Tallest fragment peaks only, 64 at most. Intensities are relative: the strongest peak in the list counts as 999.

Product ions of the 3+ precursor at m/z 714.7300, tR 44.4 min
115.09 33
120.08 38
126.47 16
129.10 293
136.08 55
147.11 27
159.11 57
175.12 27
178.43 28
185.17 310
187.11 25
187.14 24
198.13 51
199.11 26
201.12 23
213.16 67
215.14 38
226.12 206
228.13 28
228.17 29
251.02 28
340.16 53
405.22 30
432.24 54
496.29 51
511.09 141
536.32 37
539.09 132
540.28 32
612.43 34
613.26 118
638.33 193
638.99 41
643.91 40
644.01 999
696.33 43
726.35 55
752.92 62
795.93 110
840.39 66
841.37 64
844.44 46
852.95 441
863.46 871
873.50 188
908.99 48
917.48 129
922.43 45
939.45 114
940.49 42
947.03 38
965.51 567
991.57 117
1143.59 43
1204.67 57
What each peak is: 120.08 imm F, 175.12 y1, 185.17 a2, 187.14 internal IT-28, 198.13 internal PQ-28, 199.11 internal PT, 213.16 b2, 215.14 internal IT, 226.12 internal PQ, 228.13 internal IN, 228.17 internal VK, 340.16 internal PQN, 432.24 y7(2+), 496.29 y8(2+), 536.32 y4, 613.26 internal PQNSGE, 644.01 y17(3+), 795.93 y14(2+), 844.44 y15-17(2+), 852.95 y15(2+), 863.46 y7, 965.51 y17(2+), 991.57 y8, 1204.67 y10
Candidate sequences:
- IVPQNSGEINVKPTEFITR (probable)
Cleavages seen: 8 of 18
From protein: Basic helix-loop-helix ARNT-like protein 2 (BMAL2, Q8WYA1)
Neutral mass: 2141.168 Da
Order not shown by the fragments: I1-V2, P3-Q4, S6-I9, N10-V11, P13-E15, F16-T18

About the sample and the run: Taxon: Homo sapiens. Fragmentation by HCD.